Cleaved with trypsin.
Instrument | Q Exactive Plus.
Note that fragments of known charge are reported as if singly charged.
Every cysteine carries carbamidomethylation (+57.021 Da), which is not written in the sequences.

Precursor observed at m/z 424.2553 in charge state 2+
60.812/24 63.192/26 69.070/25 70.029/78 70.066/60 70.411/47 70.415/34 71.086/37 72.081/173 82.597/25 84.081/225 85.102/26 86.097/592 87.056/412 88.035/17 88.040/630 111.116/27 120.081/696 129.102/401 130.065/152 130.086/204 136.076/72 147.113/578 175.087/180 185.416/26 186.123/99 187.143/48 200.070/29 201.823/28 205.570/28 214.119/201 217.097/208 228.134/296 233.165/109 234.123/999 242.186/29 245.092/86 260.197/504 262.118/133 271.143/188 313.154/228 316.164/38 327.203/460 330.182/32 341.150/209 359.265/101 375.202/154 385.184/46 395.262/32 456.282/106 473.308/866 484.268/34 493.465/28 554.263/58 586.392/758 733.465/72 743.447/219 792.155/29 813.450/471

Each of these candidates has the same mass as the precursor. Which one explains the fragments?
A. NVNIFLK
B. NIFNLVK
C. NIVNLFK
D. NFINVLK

Answer: D
Totals of matched b and y ions: 4 for A, 6 for B, 4 for C and 8 for D.

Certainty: near certain, 99%
What each peak is: 147.113 (y1); 260.197 (y2); 359.265 (y3); 473.308 (y4); 586.392 (y5); 733.465 (y6); 262.118 (b2); 375.202 (b3); 129.102 (y1-18); 130.086 (y1-17); 242.186 (y2-18); 456.282 (y4-17); 245.092 (b2-17); 87.056 (a1); 234.123 (a2); 186.123 (NV-28 internal); 214.119 (NV internal); 228.134 (IN internal); 327.203 (INV internal); 72.081 (imm(V)); 84.081 (imm(K-17)); 86.097 (imm(L/I)); 120.081 (imm(F))